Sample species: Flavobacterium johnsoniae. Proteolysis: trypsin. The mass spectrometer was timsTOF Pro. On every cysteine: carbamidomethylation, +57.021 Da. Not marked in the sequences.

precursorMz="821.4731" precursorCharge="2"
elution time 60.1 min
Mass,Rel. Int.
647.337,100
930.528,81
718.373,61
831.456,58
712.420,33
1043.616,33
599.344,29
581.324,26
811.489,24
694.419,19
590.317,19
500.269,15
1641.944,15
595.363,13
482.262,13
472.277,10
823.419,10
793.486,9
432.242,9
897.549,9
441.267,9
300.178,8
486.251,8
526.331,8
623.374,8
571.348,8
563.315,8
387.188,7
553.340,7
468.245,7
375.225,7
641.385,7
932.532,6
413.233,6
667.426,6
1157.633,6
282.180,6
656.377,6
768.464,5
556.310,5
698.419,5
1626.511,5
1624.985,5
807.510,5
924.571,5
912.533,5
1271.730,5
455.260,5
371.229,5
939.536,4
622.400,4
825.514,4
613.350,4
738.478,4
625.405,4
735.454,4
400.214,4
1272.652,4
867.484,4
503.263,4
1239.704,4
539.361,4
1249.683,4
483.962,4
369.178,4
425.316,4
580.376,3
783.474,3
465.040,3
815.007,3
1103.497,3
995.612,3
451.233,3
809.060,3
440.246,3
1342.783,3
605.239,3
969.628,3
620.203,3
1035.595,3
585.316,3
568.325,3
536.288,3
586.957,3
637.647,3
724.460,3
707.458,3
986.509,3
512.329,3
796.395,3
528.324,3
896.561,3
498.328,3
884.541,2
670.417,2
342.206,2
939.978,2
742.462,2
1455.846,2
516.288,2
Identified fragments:
mz,ion
282.180,b3-H2O
371.229,b4
375.225,y3
387.188,int SLAD
432.242,y4
468.245,b5-H2O
486.251,b5
571.348,a6
581.324,b6-H2O
590.317,y6
599.344,b6
647.337,y7
694.419,b7-H2O
712.420,b7
718.373,y8
793.486,b8-H2O
811.489,b8
831.456,y9
912.533,y10-H2O
924.571,b9
930.528,y10
995.612,b10
1043.616,y11
1271.730,y13
1342.783,y14
1455.846,y15
1641.944,parent
Putative peptide: VSLADLIVLAGSAGVEK
Probability: 0.99
Modifications: none
Calculated monoisotopic mass: 1640.9349 Da
Precursor mass error: -2.0 ppm
Matched intensity: 63%
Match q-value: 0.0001
Protein's organism: Flavobacterium johnsoniae
Order taken from the database: V1-S2, S12-A13, V15-K17